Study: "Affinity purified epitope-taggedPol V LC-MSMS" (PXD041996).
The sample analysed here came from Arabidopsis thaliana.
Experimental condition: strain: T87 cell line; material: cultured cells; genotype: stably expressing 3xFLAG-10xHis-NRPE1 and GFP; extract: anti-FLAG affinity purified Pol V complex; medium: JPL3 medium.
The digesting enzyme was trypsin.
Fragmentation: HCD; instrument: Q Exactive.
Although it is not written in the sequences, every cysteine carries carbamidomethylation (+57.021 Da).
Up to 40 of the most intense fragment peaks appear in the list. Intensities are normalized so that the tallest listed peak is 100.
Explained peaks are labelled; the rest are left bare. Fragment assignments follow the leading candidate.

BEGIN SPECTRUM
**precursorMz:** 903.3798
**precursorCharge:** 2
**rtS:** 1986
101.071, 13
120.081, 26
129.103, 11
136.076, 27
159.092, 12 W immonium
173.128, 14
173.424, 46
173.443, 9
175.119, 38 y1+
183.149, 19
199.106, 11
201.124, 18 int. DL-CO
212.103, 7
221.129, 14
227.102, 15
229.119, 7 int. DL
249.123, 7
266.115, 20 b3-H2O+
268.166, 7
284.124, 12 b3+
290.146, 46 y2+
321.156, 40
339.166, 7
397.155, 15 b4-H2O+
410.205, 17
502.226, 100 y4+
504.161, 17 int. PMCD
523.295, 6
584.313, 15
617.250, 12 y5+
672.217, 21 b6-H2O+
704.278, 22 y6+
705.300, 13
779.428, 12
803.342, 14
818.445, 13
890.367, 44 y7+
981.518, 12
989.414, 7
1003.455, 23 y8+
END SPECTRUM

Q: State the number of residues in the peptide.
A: 15 residues in total.

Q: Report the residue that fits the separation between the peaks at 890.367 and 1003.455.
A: Subtraction gives 113.088, which matches the residue mass of leucine or isoleucine (L/I) (113.084).

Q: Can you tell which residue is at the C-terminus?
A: Arginine (R)

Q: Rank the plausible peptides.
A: EGPMCDLLWSDPDDR [confident]